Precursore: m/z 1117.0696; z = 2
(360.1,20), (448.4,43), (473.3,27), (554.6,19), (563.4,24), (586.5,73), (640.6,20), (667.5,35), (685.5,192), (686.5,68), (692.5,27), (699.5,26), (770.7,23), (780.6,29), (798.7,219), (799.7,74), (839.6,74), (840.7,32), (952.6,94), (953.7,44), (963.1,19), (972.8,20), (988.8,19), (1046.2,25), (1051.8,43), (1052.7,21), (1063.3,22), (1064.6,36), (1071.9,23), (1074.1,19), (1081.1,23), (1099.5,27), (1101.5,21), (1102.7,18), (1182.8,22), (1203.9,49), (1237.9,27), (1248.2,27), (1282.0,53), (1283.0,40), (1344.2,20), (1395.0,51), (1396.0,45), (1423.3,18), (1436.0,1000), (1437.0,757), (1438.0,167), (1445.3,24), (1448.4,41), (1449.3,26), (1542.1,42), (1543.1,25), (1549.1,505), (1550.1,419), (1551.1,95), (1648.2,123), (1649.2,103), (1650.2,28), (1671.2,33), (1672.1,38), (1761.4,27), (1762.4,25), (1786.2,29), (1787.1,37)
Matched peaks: 448.4 y4+; 563.4 y5+ +D; 692.5 y6+ +E; 839.6 y7+ +F; 952.6 y8+ +L; 1051.8 y9+ +V; 1237.9 y11+ +DA; 1436.0 y13+ +PT; 1549.1 y14+ +L; 1648.2 y15+ +V; 1761.4 y16+ +L; 473.3 b4+; 586.5 b5+ +L; 685.5 b6+ +V; 798.7 b7+ +L; 1182.8 b11+; 1282.0 b12+ +V; 1395.0 b13+ +L; 1542.1 b14+ +F; 1671.2 b15+ +E; 1786.2 b16+ +D; 667.5 b6-H2O+; 780.6 b7-H2O+; 770.7 a7+; 686.5 b6+ isotope; 799.7 b7+ isotope; 840.7 y7+ isotope; 953.7 y8+ isotope; 1052.7 y9+ isotope; 1283.0 b12+ isotope; 1396.0 b13+ isotope; 1437.0 y13+ isotope; 1543.1 b14+ isotope; 1550.1 y14+ isotope; 1649.2 y15+ isotope; 1672.1 b15+ isotope; 1762.4 y16+ isotope; 1787.1 b16+ isotope
Match: DEDLLVLPTDAVLFEDPGFK, 0.99
Modified residues: none
Molecular formula: C103H157N21O34
Monoisotopic mass: 2232.1202 Da
Mass error: +2.0 ppm
Intensity explained: 84%
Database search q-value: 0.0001
Neutral mass: 2232.125 Da
Stretches of unproven order: D1-L4, P8-T9, D10-A11, P17-K20

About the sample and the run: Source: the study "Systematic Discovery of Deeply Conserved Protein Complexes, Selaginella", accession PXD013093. The sample was prepared from Selaginella moellendorffii. Conditions of this sample: run type: fraction series; material: green tissue; extract: native protein extract, size exclusion chromatography; fraction: SEC fraction 26. Proteolytic enzyme: trypsin. The mass spectrometer used for acquisition was Orbitrap Fusion Lumos. Expect fragment mass errors of up to 0.5 m/z.